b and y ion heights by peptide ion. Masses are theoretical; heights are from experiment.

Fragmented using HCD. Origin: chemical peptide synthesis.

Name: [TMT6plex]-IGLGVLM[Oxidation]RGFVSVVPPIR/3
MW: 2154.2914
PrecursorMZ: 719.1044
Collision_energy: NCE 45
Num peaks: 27
175.119 100 y1
241.658 3 y4++
288.203 4 y2
343.254 32 b1
385.256 15 y3
400.276 34 b2
482.309 87 y4
513.360 26 b3
570.381 78 b4
581.377 19 y5
613.872 13 y11++
645.384 4 b10++
669.450 64 b5
680.445 16 y6
694.918 2 b11++
738.434 9 b12++
767.477 40 y7
782.534 29 b6
787.968 2 b13++
837.502 1 b14++
866.546 23 y8
929.569 2 b7
934.555 1 b16++
1013.614 11 y9
1070.636 38 y10
1142.692 1 b9
1226.737 2 y11

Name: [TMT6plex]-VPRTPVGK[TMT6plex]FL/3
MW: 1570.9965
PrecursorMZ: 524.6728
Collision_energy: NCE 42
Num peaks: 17
132.102 4 y1
279.170 8 y2
291.700 43 b3++
329.239 100 b1
342.224 6 b4++
426.291 11 b2
440.284 2 b6++
445.289 10 y6++
468.795 8 b7++
495.813 2 y7++
622.390 51 y9++
636.428 10 y3
693.450 65 y4
792.518 15 y5
889.571 31 y6
936.583 6 b7
990.619 7 y7

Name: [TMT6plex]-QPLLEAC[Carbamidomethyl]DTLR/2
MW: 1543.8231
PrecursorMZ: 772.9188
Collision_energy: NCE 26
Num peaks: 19
175.119 13 y1
288.203 3 y2
358.229 95 b1
389.251 32 y3
455.282 2 b2
568.366 6 b3
594.308 5 y10++
681.450 8 b4
735.345 14 y6
810.492 16 b5
864.388 7 y7
881.529 6 b6
977.472 8 y8
1041.560 2 b7
1090.556 4 y9
1156.587 19 b8
1187.609 100 y10
1257.635 6 b9
1370.719 4 b10

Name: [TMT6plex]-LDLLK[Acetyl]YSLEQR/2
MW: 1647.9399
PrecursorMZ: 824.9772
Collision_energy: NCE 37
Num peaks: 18
175.119 55 y1
303.178 81 y2
343.254 31 b1
427.781 5 b5++
432.220 4 y3
458.281 100 b2
545.304 4 y4
571.365 34 b3
632.336 10 y5
684.449 27 b4
795.400 9 y6
854.555 22 b5
965.505 6 y7
1017.618 4 b6
1104.650 3 b7
1191.673 6 y9
1306.700 2 y10
1474.835 2 b10

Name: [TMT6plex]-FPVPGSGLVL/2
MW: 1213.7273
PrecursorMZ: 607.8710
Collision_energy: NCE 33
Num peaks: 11
132.102 4 y1
231.170 22 y2
377.239 9 b1
474.291 4 b2
573.360 79 b3
642.382 7 y7
727.434 5 b5
814.466 4 b6
871.488 100 b7
984.572 58 b8
1083.640 2 b9

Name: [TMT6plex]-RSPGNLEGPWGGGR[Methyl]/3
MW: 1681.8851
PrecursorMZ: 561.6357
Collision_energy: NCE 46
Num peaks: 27
189.135 66 y1
193.639 9 b1++
237.155 12 b2++
246.156 5 y2
303.178 16 y3
314.192 11 b4++
322.169 8 y6++
360.199 100 y4
371.214 83 b5++
386.271 23 b1
427.756 18 b6++
473.303 8 b2
492.277 29 b7++
520.788 35 b8++
546.278 71 y5
569.314 3 b9++
627.378 12 b4
643.331 33 y6
700.353 66 y7
741.421 52 b5
829.395 21 y8
854.505 3 b6
942.479 4 y9
983.547 6 b7
1040.569 6 b8
1056.522 2 y10
1210.596 4 y12

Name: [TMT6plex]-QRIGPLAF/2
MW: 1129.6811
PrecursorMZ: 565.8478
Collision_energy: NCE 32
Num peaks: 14
166.086 34 y1
237.123 26 y2
342.721 10 b4++
358.229 6 b1
391.248 12 b5++
447.790 68 b6++
483.308 100 b7++
504.282 6 y5
514.330 7 b2
684.435 7 b4
773.467 10 y7
781.488 5 b5
894.572 19 b6
965.609 15 b7